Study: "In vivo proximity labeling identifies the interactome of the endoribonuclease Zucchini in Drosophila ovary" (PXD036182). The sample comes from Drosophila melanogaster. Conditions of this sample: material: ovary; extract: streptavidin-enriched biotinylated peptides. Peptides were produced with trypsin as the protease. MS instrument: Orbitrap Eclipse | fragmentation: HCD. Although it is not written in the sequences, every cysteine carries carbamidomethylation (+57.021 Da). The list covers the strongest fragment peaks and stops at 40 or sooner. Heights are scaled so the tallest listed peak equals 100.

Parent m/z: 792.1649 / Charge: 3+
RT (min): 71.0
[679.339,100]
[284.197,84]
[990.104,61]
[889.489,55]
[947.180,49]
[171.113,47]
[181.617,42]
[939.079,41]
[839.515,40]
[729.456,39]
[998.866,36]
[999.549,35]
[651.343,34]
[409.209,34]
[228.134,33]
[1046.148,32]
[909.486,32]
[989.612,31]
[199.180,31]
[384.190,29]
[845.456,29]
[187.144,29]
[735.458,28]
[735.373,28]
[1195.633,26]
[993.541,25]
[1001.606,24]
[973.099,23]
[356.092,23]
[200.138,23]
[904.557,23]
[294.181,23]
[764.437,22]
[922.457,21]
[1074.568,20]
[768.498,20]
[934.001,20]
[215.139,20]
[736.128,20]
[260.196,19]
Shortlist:
1. AVLLTAKAIGLDLELRPINLLK, 90%
Mods: none
Chemical formula: C110H196N28O29
Mass error: +0.2 ppm
Matched intensity: 29%
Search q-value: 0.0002
Order not shown by the fragments: A1-V2, A6-A8, I9-R16, P17-N19, L21-K22
Assigned peaks: 171.113: b2; 187.144: y3(2+); 260.196: y2; 284.197: b3; 735.458: y20(3+); 768.498: b8; 839.515: b16(2+); 939.079: y17(2+); 989.612: y18(2+); 1001.606: b19(2+); 1046.148: y19(2+)